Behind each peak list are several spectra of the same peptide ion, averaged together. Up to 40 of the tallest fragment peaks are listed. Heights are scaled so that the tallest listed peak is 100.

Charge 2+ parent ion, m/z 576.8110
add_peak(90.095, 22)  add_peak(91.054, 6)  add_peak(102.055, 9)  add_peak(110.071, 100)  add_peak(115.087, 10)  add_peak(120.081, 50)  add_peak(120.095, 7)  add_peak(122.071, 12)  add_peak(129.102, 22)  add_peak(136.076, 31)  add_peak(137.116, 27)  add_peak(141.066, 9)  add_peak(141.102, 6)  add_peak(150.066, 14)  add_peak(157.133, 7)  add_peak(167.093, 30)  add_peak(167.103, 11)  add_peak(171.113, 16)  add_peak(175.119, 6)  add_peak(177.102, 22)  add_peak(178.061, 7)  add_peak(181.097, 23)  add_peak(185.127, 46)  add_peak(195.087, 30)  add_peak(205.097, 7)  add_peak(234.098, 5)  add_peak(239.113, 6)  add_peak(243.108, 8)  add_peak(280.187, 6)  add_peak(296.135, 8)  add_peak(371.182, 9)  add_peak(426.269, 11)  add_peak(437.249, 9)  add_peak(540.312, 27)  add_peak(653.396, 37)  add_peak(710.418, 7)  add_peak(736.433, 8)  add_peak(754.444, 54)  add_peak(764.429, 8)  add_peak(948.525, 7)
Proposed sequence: GFGHTLGNALR(+10)
Certainty: 99%
Mods: a heavy SILAC label on R11 | Calculated mass: 1151.6075 Da | Taxon: Escherichia coli | Order not fixed by the main ion series: G1-F2, G3-H4, G7-L10
Peaks accounted for:
ion	m/z
y1	185.127
y5	540.312
y6	653.396
y7	754.444
y9	948.525
b2	205.097
y7-H2O	736.433
y8-H2O^2	437.249
a2	177.102
internal-GH-CO	167.093
internal-LG	171.113
internal-GH	195.087
internal-HT	239.113
internal-GNA	243.108
internal-GHT	296.135
immonium H	110.071
immonium F	120.081

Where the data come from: Species sampled: Escherichia coli. The experiment used HCD for fragmentation.